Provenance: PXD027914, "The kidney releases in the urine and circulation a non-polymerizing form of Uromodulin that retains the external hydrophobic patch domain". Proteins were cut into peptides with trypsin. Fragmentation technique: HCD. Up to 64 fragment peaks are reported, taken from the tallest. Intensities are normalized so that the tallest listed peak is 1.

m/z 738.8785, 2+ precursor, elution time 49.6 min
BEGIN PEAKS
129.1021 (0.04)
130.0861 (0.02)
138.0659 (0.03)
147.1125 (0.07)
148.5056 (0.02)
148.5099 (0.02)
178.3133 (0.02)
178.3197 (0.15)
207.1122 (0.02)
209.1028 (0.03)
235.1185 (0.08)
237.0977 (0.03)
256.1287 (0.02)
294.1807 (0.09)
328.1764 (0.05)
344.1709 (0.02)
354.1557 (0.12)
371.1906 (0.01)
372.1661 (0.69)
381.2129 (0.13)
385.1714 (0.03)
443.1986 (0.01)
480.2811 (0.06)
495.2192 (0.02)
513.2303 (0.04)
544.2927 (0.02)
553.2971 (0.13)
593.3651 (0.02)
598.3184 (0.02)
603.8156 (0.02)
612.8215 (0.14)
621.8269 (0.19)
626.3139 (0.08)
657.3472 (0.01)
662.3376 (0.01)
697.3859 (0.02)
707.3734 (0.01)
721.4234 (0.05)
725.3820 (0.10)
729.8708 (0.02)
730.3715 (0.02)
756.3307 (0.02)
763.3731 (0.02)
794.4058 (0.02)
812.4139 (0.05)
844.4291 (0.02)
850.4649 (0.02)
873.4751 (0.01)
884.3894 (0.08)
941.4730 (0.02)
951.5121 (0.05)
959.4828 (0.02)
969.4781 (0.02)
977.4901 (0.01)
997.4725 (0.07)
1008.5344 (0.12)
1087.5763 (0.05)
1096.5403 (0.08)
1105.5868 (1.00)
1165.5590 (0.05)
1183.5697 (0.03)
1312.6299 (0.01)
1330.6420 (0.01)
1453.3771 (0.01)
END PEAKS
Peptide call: YAHPGTEGAIVSFK
Confidence in the match: almost certain, 99%
Lower-ranked matches: none in contention
Mods: none; Molecular formula: C68H101N17O20; Theoretical neutral mass: 1475.7409 Da; Error: +1.1 ppm; Share of listed intensity explained: 82%; Cleavages seen: 12 of 13; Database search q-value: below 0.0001; Neutral mass: 1475.742 Da
Matched peaks: 147.1125 y1, 294.1807 y2, 381.2129 y3, 480.2811 y4, 593.3651 y5, 721.4234 y7, 850.4649 y8, 951.5121 y9, 1008.5344 y10, 1105.5868 y11, 553.2971 y11++, 621.8269 y12++, 657.3472 y13++, 372.1661 b3, 756.3307 b7, 884.3894 b9, 997.4725 b10, 1096.5403 b11, 1183.5697 b12, 1330.6420 b13, 129.1021 y1-H2O, 130.0861 y1-NH3, 1087.5763 y11-H2O, 544.2927 y11-H2O++, 612.8215 y12-H2O++, 354.1557 b3-H2O, 1165.5590 b12-H2O, 1312.6299 b13-H2O, 207.1122 a2, 344.1709 a3, 969.4781 a10, 729.8708 p-H2O++, 209.1028 internal-AH, 235.1185 internal-HP, 256.1287 internal-PGT, 371.1906 internal-EGAI, 385.1714 internal-PGTE, 513.2303 internal-PGTEGA, 730.3715 p-H2O++ M+1